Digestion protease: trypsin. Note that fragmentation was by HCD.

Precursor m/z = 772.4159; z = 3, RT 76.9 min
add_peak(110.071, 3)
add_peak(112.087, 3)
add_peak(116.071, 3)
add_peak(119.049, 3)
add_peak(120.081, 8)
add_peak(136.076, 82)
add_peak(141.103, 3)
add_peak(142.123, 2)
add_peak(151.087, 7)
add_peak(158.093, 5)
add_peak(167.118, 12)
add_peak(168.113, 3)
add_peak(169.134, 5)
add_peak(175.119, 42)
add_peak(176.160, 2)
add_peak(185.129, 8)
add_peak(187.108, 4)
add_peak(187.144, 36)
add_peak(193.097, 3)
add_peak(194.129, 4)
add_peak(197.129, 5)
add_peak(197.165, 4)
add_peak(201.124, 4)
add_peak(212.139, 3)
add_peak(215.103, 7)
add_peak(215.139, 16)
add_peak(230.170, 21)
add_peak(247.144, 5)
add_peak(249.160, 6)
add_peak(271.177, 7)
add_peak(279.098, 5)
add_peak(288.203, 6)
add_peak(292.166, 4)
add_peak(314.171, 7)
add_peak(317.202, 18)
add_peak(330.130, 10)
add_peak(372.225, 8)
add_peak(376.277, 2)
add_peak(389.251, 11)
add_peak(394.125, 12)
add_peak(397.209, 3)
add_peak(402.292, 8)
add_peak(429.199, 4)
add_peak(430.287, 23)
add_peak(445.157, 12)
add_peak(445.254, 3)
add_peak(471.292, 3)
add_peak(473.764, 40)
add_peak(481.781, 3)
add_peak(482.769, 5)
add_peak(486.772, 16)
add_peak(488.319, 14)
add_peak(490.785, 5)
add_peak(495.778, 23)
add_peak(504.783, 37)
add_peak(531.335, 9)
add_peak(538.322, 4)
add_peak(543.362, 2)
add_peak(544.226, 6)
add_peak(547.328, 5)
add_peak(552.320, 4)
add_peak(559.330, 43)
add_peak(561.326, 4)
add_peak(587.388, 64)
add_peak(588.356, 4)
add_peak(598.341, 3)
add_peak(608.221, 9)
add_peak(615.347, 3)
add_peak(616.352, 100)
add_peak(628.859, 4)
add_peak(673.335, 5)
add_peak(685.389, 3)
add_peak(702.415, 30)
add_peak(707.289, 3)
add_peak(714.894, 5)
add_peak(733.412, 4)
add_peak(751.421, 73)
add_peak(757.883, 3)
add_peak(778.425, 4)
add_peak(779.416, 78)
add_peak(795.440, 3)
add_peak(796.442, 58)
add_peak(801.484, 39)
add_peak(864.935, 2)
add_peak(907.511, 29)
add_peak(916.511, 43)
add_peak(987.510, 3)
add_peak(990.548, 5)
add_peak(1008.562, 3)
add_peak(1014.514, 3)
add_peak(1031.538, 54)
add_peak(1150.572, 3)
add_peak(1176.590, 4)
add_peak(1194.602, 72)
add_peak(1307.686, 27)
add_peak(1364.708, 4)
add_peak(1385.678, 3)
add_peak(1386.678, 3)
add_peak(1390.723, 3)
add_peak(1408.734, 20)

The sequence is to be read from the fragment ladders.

Precursor m/z = 772.4159, charge = 3+, neutral mass = 2314.226 Da.

y-ion series, C-terminus onward, starting at 19.018 (water plus a proton):
y1 175.119: +156.101 = R
y2 288.203: +113.084 = L/I
y3 389.251: +101.048 = T
y4 488.319: +99.068 = V
y5 587.388: +99.069 = V
y6 702.415: +115.027 = D
y7 801.484: +99.069 = V
y8 916.511: +115.027 = D
y9 1031.538: +115.027 = D
y10 1194.602: +163.064 = Y
y11 1307.686: +113.084 = L/I
y12 1408.734: +101.048 = T
Mass difference, last y ion to MH+: 906.50 = residues not identified by this step

With a proton (1.007) as the starting point, the b ladder from the N-terminus reads:
b2 201.124: +200.117 = possibly L/I + S, or T + V (order not shown)
b 907.511: +706.387 = residues not identified by this step
b 1008.562: +101.051 = T

What the steps support is [200.117][706.387]TLYDDVDVVTLR; they leave the rest open. Read L as L or I.

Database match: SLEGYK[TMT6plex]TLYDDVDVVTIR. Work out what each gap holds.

The gap of 200.117 is SL, calculated 200.116.
The gap of 706.387 is EGYK[TMT6plex], calculated 706.385.
Total: 2314.226 Da calculated, 2314.226 Da from the precursor.

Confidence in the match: 0.99
Interpreted peaks: 112.087 immonium R-NH3, 136.076 immonium Y, 158.093 y1-NH3, 175.119 y1, 187.108 internal DV-CO, 187.144 internal TL-CO, 197.129 internal TL-H2O, 201.124 b2, 215.103 internal DV, 215.139 internal TL, 230.170 intact tag, 271.177 y2-NH3, 279.098 internal YD, 288.203 y2, 314.171 internal VDV, 330.130 internal DDV, 372.225 y3-NH3, 389.251 y3, 394.125 internal YDD, 429.199 internal DVDV, 445.157 internal DDVD, 445.254 b6-H2O²⁺, 471.292 y4-NH3, 488.319 y4, 495.778 b7-H2O²⁺, 504.783 b7²⁺, 552.320 b8-H2O²⁺, 561.326 b8²⁺, 587.388 y5, 685.389 y6-NH3, 702.415 y6, 757.883 b11²⁺, 801.484 y7, 864.935 b13²⁺, 907.511 b6, 916.511 y8, 990.548 b7-H2O, 1008.562 b7, 1031.538 y9, 1176.590 y10-H2O, 1194.602 y10, 1307.686 y11, 1390.723 y12-H2O, 1408.734 y12